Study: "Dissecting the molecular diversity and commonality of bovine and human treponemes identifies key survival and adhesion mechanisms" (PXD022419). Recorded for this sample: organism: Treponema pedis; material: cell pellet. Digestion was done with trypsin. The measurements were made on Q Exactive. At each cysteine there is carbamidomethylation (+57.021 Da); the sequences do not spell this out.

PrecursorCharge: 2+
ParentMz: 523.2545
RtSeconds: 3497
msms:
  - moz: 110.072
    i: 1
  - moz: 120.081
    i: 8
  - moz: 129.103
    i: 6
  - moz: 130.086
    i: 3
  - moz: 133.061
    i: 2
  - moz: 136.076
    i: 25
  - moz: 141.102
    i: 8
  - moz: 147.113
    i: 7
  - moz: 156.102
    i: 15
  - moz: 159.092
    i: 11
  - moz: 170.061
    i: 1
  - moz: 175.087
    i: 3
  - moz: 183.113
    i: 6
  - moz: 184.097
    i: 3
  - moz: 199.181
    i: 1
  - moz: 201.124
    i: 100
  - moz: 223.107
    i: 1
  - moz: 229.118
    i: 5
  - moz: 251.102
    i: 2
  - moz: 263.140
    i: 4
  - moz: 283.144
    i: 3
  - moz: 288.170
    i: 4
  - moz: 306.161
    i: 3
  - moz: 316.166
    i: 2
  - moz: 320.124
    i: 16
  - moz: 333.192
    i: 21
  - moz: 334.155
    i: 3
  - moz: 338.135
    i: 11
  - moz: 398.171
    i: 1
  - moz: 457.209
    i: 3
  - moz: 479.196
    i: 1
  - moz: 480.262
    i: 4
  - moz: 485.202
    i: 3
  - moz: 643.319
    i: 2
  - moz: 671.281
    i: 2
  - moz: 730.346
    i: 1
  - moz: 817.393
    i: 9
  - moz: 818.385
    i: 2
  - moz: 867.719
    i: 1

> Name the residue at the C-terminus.
Lysine [K].

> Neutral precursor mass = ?
Subtract 1.00728 from the m/z and multiply the result by 2: 1044.494 Da.

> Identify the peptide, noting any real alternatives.
DISSYFWK
Assignment confidence: secure, 99%

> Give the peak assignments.
120.08 is Imm-F, 129.10 is y_1-H2O, 130.09 is y_1-NH3, 136.08 is Imm-Y, 147.11 is y_1, 159.09 is Imm-W, 201.12 is a_2, 223.11 is internal SY-CO, 229.12 is b_2, 251.10 is internal SY, 306.16 is internal FW-CO, 316.17 is y_2-NH3, 320.12 is internal SSY-H2O, 333.19 is y_2, 334.16 is internal FW, 338.14 is internal SSY, 398.17 is internal SYF, 480.26 is y_3, 485.20 is internal SSYF, 643.32 is y_4, 730.35 is y_5, 817.39 is y_6

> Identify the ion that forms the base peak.
m/z 201.124: a_2, the first 2 residues (DI), charge 1+, minus CO.

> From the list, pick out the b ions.
b2.

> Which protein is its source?
Peptidase S9 prolyl oligopeptidase active sitedomain-containing protein (TPE_2272, S6A4T1, Treponema pedis), residues 89 to 96.